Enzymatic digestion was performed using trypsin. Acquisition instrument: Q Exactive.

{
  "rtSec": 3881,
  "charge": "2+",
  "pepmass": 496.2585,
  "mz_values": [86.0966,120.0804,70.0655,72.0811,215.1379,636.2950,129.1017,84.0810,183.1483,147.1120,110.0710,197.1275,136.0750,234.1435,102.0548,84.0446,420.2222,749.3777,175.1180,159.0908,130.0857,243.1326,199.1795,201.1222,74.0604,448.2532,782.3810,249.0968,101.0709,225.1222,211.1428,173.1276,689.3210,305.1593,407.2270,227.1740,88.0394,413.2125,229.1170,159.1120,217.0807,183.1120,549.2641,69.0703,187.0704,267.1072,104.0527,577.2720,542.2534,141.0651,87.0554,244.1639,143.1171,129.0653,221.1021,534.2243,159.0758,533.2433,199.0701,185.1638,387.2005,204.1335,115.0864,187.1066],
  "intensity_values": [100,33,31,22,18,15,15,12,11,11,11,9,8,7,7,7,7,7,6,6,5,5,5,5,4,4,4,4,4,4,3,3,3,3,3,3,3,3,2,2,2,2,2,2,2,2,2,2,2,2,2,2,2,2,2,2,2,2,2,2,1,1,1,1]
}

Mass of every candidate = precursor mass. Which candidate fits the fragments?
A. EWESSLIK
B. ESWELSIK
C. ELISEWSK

Answer: C

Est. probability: 99%
Assignments: {"84.0446": "E-H2O immonium", "84.0810": "K-NH3 immonium", "86.0966": "L/I immonium", "102.0548": "a1+", "129.1017": "y1-H2O+", "130.0857": "y1-NH3+", "147.1120": "y1+", "159.0908": "W immonium", "173.1276": "int IS-CO", "183.1120": "int IS-H2O", "199.0701": "int SE-H2O", "199.1795": "int LI-CO", "201.1222": "int IS", "215.1379": "a2+", "217.0807": "int SE", "225.1222": "b2-H2O+", "227.1740": "int LI", "234.1435": "y2+", "243.1326": "b2+", "420.2222": "y3+", "549.2641": "y4+", "636.2950": "y5+", "749.3777": "y6+"}